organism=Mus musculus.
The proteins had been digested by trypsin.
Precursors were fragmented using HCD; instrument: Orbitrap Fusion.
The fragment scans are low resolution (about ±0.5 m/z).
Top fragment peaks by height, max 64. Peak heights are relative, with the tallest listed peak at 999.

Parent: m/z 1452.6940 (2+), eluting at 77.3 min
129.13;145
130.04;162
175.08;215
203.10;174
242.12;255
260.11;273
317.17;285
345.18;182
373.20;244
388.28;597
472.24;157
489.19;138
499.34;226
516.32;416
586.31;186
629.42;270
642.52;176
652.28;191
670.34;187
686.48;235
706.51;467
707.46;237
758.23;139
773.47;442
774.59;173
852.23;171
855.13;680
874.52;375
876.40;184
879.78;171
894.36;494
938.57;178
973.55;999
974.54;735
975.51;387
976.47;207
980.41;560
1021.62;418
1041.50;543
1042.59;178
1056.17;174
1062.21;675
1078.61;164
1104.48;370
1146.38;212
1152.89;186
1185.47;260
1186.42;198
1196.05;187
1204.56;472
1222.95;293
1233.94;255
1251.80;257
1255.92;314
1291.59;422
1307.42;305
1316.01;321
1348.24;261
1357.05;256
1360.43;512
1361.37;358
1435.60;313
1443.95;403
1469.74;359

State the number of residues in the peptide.
Peptide length = 30 residues.

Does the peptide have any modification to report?
No.

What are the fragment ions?
y(1)-H2O: 129.13
y(2)-H2O or b(4)-NH3: 242.12
y(2): 260.11
y(3): 317.17
y(4): 388.28
y(5)-NH3: 499.34
y(5): 516.32
y(6): 629.42
b(9)-H2O: 652.28
b(9): 670.34
y(7): 686.48
y(8): 773.47
y(8) iso1: 774.59
y(9): 874.52
b(11)-H2O: 876.40
b(11): 894.36
y(10): 1021.62
b(12): 1041.50
b(12) iso1: 1042.59
b(13): 1204.56
y(24)++: 1251.80
b(14): 1291.59
b(16): 1435.60
prec-H2O++: 1443.95
y(14): 1469.74

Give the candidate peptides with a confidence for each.
SGGGSGGPLSHFYSGSPTSYFTSGLQAGLK
P(correct): 99%
Alternatives: none found

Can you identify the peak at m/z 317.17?
The identity of the m/z 317.17 peak is y(3): the last 3 residues (GLK), charge 1+.

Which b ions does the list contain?
b9, b11, b12, b13, b14 and b16.

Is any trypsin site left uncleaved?
Zero missed sites.